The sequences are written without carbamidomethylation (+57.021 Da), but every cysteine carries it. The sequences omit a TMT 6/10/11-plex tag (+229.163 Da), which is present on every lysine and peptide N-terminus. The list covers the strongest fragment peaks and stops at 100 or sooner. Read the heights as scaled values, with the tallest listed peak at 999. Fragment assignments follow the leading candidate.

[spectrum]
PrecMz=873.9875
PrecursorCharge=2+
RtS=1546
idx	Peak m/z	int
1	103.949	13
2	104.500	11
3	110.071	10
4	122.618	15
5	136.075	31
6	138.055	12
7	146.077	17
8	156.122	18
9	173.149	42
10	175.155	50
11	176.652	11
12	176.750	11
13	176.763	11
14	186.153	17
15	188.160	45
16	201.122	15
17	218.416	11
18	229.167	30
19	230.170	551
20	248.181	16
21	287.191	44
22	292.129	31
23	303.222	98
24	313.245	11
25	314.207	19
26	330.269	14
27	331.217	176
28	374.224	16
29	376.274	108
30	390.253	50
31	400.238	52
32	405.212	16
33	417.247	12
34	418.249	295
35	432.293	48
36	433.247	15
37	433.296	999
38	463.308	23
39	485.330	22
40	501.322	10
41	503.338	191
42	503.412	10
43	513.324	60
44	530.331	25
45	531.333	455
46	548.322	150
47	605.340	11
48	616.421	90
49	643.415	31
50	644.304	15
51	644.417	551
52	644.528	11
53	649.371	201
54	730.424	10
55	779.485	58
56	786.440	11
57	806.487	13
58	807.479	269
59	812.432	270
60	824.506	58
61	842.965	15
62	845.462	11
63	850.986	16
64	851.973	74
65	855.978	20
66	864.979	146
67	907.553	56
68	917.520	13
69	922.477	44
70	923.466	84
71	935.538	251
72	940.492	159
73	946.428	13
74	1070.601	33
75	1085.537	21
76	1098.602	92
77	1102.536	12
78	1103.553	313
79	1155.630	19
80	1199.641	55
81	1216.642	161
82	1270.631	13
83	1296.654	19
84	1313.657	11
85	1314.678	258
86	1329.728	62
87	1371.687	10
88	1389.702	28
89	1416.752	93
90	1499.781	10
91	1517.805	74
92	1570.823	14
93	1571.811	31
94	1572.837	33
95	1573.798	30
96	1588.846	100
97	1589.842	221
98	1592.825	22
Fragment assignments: 376.274 is y1, 433.296 is y2, 548.322 is y3, 649.371 is y4, 812.432 is y5, 940.492 is y6, 1103.553 is y7, 1216.642 is y8, 1329.728 is y9, 1416.752 is y10, 331.217 is b1, 418.249 is b2, 531.333 is b3, 644.417 is b4, 807.479 is b5, 935.538 is b6, 1098.602 is b7, 1199.641 is b8, 1314.678 is b9, 1371.687 is b10, 922.477 is y6-H2O, 923.466 is y6-NH3, 1085.537 is y7-H2O, 400.238 is b2-H2O, 513.324 is b3-H2O, 917.520 is b6-H2O, 1296.654 is b9-H2O, 303.222 is a1, 390.253 is a2, 503.338 is a3, 616.421 is a4, 779.485 is a5, 1070.601 is a7, 864.979 is parent-H2O²⁺, 201.122 is internal-SL, 292.129 is internal-YQ, 314.207 is internal-SLL, 405.212 is internal-LYQ, 136.075 is imm. Y, 230.170 is tag ion
Interpretation: TSLLYQYTDGK [confident]
Chemical formula: C74[13C]8H129N15[15N]2O24; Monoisotopic mass: 1745.9605 Da; Mass error: -0.1 ppm; Cleavages seen: 10 of 10

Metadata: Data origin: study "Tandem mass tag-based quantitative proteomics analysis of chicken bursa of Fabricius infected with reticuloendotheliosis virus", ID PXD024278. In terms of species, the sample is from Gallus gallus. Experimental condition: strain: specific-pathogen-free chicken; material: bursa of Fabricius; fraction: 8. Protease: trypsin. Data were collected with HCD fragmentation on Q Exactive Plus.